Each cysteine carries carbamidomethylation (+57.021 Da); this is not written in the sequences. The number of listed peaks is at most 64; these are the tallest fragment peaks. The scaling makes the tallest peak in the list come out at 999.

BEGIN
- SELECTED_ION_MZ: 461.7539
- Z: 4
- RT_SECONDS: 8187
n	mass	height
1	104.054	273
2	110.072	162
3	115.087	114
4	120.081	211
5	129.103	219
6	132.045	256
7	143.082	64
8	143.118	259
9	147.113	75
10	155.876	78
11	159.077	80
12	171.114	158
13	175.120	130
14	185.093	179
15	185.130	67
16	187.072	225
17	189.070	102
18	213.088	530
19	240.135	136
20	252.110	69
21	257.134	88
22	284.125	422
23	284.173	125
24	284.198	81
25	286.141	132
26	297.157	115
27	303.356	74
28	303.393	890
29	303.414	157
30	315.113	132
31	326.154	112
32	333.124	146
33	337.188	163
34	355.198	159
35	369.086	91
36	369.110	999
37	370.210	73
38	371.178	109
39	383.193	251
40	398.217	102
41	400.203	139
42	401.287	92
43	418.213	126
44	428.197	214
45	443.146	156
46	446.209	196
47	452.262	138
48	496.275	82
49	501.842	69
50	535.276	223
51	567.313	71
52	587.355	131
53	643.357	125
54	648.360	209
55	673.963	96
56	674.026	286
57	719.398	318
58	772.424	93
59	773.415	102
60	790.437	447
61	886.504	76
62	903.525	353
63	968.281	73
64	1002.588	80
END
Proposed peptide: MGIGSIPDAVLAALHNHK
Posterior probability: 99%
Modified residues: none | Elemental formula: C81H134N24O23S | Calculated monoisotopic mass: 1842.9774 Da | Explained intensity: 41% | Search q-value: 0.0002 | Protein: GM14349p (anon-WO0153538.36, Q9VAC1) | Residues: 254-271 | Taxon: Drosophila melanogaster | Peptide ends: one end was not made by the enzyme | Residues whose order the peaks leave open: M1-G2, I3-S5, P7-A9
Matched peaks:
- y7, 790.437
- int. PDA, 284.125
- y8, 903.525
- y6, 719.398
- imm(M), 104.054
- int. PDAV, 383.193
- y4, 535.276
- y1-H2O, 129.103
- b5-H2O, 428.197
- y5, 648.360
- b5, 446.209
- imm(H), 110.072
- int. GSIP, 355.198
- y8++, 452.262
- int. DAV, 286.141
- a5, 418.213
- y12++, 643.357
- y2, 284.173
- b2, 189.070
- y3, 398.217
- y7-NH3, 773.415
- int. PDAVL, 496.275
- int. AVL, 284.198
- y9, 1002.588
- y1, 147.113
- int. PDAVLA, 567.313

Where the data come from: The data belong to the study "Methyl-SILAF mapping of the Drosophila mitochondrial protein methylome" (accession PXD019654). The sample derives from Drosophila melanogaster. The protein sample was treated with trypsin for digestion. Fragmented by HCD.